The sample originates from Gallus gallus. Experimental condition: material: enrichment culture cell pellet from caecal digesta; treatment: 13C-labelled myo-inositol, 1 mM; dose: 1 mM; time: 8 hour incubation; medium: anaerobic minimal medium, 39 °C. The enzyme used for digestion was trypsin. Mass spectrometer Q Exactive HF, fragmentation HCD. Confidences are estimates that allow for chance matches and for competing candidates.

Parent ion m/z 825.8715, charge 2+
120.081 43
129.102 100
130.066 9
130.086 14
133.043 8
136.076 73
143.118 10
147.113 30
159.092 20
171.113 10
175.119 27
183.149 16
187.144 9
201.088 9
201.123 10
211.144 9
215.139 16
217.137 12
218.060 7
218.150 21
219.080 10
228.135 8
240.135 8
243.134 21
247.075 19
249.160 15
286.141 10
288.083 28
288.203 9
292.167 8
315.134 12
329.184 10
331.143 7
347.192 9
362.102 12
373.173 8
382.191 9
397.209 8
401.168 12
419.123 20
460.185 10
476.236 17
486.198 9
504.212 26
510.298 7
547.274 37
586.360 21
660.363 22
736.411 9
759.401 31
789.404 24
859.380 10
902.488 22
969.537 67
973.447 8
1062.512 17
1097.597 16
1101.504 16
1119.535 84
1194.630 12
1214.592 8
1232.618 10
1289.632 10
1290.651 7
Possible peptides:
1) MDDGLGC[Carbamidomethyl]LEIAEEAK (prob. 99%)
Modifications: carbamidomethylation on C7 | Error: +0.5 ppm | Matched intensity: 49% | Cleavages seen: 13 of 14 | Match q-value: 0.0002 | Precursor neutral mass: 1649.728 Da
Peak labels:
147.113 y1+
218.150 y2+
347.192 y3+
476.236 y4+
547.274 y5+
660.363 y6+
789.404 y7+
902.488 y8+
1062.512 y9+
1119.535 y10+
1232.618 y11+
1289.632 y12+
247.075 b2+
362.102 b3+
419.123 b4+
129.102 y1-H2O+
130.086 y1-NH3+
201.123 y2-NH3+
329.184 y3-H2O+
219.080 a2+
228.135 int(GLG)
286.141 int(DGL)
288.083 int(DDG)
331.143 int(LGC[Carbamidomethyl])
401.168 int(DDGL)
460.185 int(GC[Carbamidomethyl]LE)
133.043 imm. C(cam)